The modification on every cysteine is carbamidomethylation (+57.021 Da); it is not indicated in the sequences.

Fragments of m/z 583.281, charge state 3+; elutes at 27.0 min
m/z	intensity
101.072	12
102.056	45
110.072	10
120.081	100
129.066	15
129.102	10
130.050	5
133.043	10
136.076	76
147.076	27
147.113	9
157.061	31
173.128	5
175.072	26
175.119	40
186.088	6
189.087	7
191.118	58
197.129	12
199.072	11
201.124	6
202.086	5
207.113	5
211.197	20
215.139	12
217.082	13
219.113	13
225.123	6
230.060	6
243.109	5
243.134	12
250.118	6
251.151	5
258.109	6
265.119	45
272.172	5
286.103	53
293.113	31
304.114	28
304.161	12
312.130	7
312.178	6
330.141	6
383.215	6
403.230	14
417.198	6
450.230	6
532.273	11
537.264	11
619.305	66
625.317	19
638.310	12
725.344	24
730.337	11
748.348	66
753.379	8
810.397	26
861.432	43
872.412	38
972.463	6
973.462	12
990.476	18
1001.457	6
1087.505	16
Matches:
#1 AFGGQSINYGQGGQAHR | very strong, 99%
Share of listed intensity explained: 33% | Backbone bonds with an ion: 9 of 16
Ion assignments:
F immonium: 120.081
Y immonium: 136.076
a2: 191.118
y1: 175.119
y8: 810.397
y6: 625.317
y10: 1087.505
b2: 219.113
y9: 973.462
Q immonium: 101.072
H immonium: 110.072
y7: 753.379
y3: 383.215
y2: 312.178
int(GGQS): 330.141
int(GGQ): 243.109

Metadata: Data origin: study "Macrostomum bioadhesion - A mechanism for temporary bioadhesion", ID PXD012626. Organism of origin: Macrostomum lignano. Experimental condition: strain: DV1; material: tail tissue; extract: deglycosylated. The digestion used trypsin. Measured on Q Exactive (HCD).